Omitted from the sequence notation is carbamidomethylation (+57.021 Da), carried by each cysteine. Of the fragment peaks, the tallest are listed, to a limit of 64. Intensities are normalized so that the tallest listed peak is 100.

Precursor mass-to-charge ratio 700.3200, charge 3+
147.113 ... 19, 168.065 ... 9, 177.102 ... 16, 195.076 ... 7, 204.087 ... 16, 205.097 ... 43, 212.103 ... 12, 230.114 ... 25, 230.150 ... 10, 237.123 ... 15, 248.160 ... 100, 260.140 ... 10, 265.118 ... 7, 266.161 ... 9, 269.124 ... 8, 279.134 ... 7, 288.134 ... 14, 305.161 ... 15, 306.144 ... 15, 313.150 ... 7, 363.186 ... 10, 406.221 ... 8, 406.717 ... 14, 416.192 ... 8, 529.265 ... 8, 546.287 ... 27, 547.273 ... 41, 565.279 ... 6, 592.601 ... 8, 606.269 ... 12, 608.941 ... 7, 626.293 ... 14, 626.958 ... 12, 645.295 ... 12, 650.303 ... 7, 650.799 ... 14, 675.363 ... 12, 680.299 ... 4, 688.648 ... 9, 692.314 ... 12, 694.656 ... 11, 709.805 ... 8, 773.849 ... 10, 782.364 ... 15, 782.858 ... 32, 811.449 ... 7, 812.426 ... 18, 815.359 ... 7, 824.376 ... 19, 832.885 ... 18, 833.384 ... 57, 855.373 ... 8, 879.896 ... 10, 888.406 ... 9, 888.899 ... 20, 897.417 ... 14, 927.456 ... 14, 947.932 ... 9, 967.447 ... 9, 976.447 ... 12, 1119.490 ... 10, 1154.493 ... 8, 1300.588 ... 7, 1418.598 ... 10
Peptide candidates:
- FGTQTYTCNVDHKPSN[Deamidated]TK, 99%
Molecular formula: C89H135N25O32S; Error: -2.1 ppm; Bond coverage: 13 of 17; Source protein: Immunoglobulin heavy constant gamma 2 (IGHG2, P01859); Protein positions: 76-93; Order not shown by the fragments: Y6-T7, C8-V10, P14-S15
Identified fragments: 147.113 (y1), 248.160 (y2), 363.186 (y3), 547.273 (y5), 675.363 (y6), 812.426 (y7), 406.717 (y7^2), 927.456 (y8), 1300.588 (y11), 650.799 (y11^2), 782.858 (y13^2), 833.384 (y14^2), 897.417 (y15^2), 947.932 (y16^2), 976.447 (y17^2), 205.097 (b2), 306.144 (b3), 230.150 (y2-18), 529.265 (y5-18), 692.314 (y12-18^2), 773.849 (y13-18^2), 824.376 (y14-18^2), 888.406 (y15-18^2), 888.899 (y15-17^2), 967.447 (y17-18^2), 288.134 (b3-18), 416.192 (b4-18), 680.299 (b6-18), 1154.493 (b10-18), 177.102 (a2), 694.656 (precursor-17^3), 212.103 (internal-TQ-18), 230.114 (internal-TQ), 237.123 (internal-TY-28), 265.118 (internal-TY), 266.161 (internal-HK)

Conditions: Sample source (organism): Homo sapiens. Sample conditions: material: serum antibodies; extract: desmoglein affinity-purified (bound) fraction; method: LC-MS/MS, Q Exactive Plus. Fragmentation type: HCD.